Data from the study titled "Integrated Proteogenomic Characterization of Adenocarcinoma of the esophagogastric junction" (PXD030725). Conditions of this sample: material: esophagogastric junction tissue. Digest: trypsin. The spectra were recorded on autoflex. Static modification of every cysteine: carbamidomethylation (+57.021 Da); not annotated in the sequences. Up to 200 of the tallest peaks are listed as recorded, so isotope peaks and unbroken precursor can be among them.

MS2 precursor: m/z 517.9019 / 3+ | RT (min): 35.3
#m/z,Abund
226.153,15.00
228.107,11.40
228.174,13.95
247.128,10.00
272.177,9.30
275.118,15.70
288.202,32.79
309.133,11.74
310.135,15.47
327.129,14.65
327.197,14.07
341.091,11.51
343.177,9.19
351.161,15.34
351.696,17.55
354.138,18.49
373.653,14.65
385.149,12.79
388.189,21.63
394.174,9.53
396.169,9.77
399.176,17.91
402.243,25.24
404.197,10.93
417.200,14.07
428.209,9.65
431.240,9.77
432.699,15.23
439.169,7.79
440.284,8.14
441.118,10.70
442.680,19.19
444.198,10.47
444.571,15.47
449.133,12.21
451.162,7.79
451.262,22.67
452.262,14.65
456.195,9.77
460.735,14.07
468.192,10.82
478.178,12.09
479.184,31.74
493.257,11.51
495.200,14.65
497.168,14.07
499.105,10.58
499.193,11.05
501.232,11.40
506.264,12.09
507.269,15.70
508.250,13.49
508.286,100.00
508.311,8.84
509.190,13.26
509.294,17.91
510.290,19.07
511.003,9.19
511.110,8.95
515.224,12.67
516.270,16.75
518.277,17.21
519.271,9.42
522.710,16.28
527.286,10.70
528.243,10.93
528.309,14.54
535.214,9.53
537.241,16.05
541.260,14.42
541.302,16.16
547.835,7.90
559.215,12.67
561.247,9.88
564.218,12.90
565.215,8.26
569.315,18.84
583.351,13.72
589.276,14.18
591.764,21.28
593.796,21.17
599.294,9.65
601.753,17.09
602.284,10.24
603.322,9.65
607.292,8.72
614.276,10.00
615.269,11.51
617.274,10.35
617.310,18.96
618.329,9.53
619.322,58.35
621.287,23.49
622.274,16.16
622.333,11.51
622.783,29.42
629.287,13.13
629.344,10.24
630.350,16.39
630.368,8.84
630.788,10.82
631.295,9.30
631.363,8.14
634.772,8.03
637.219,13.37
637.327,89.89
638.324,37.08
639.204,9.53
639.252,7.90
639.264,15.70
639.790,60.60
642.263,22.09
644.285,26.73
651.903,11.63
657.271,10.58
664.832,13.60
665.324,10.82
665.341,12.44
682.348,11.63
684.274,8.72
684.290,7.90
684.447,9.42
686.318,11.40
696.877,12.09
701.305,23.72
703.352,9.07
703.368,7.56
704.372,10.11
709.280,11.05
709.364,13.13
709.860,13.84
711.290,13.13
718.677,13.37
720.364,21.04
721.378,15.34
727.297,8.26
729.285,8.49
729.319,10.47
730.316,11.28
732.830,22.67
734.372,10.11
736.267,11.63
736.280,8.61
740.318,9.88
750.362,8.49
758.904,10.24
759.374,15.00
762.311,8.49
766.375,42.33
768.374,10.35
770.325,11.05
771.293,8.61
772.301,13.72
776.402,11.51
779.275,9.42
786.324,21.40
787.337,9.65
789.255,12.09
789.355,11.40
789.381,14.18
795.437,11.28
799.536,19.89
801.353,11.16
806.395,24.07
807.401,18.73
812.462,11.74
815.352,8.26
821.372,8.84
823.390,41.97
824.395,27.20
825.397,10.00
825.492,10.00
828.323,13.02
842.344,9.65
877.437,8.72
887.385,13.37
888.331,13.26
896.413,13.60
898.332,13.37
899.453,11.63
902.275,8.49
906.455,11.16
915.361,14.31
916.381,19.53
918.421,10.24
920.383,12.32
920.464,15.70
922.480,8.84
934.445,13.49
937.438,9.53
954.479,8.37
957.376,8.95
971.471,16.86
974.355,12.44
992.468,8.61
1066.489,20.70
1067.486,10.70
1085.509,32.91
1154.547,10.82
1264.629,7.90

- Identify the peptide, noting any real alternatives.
  SWGHNFGEEGYIR (confidence 0.99)

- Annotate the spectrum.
  y2 288.202, y3 451.262, y4 508.286, y5 637.327, y6 766.375, y7 823.390, y11(2+) 639.790, y12(2+) 732.830, b4 468.192, b6 729.319, b7 786.324, b8 915.361, b9(2+) 522.710, y5-H2O 619.322, y9-H2O 1066.489, y10-H2O(2+) 602.284, y11-H2O(2+) 630.788, b5-H2O 564.218, b6-H2O 711.290, b7-NH3(2+) 385.149, b8-NH3 898.332, internal HNF 399.176, internal GHNF 456.195, y3 13C 452.262, y4 13C 509.294, y11-H2O(2+) 13C 631.295, y7 13C 824.395, y7 13C2 825.397, y9-H2O 13C 1067.486

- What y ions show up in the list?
  y2, y3, y4, y5, y6, y7, y11 and y12.

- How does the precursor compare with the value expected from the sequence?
  -4.1 ppm, based on a calculated m/z of 517.9040.